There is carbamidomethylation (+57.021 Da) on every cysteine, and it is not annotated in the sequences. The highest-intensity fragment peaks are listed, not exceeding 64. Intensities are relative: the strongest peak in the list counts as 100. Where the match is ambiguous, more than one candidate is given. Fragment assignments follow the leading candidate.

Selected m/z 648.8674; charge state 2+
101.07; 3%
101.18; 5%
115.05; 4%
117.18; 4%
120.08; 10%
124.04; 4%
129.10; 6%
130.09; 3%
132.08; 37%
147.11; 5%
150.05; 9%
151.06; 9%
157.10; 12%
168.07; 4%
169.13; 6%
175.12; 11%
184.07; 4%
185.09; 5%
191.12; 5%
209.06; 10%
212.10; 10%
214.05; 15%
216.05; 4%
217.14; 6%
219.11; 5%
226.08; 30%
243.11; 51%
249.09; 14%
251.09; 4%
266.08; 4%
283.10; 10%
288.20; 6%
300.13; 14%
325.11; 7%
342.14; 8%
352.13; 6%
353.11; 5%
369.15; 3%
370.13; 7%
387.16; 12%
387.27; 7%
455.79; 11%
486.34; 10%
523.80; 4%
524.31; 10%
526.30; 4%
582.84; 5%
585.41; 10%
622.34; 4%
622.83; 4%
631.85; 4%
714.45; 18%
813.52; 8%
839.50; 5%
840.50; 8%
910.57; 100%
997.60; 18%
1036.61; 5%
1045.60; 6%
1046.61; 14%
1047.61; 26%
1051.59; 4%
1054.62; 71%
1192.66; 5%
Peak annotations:
910.57,y8
1054.62,y10
243.11,b2
226.08,b2-NH3
997.60,y9
714.45,y6
300.13,b3
157.10,internal SP-CO
387.16,b4
455.79,y8(2+)
175.12,y1
524.31,internal PVEVV
486.34,y4
585.41,y5
283.10,b3-NH3
813.52,y7
387.27,y3
370.13,b4-NH3
288.20,y2
582.84,y11-H2O(2+)
185.09,internal SP
1036.61,y10-H2O
369.15,b4-H2O
101.07,imm Q
Proposed sequence: NQGSPVEVVVLR, probability 0.99
Mods: none | Theoretical neutral mass: 1295.7197 Da | Precursor mass error: +0.4 ppm | Cleavages seen: 10 of 11 | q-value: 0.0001 | Residues whose order the peaks leave open: N1-Q2

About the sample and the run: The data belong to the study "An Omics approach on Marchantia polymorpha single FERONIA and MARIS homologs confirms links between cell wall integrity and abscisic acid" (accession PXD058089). The analysed material came from Marchantia polymorpha. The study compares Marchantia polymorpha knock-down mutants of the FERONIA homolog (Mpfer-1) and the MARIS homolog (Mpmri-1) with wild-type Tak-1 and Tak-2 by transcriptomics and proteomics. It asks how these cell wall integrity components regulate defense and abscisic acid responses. Conditions of this sample: run type: fraction series; material: thallus with rhizoids; pooled conditions: Tak-1, Tak-2, Mpfer-1, Mpmri-1; extract: strong cation exchange fractionation; fraction: SCX fraction 5. Cleaved with trypsin. Fragmentation: HCD; instrument: Q Exactive Plus.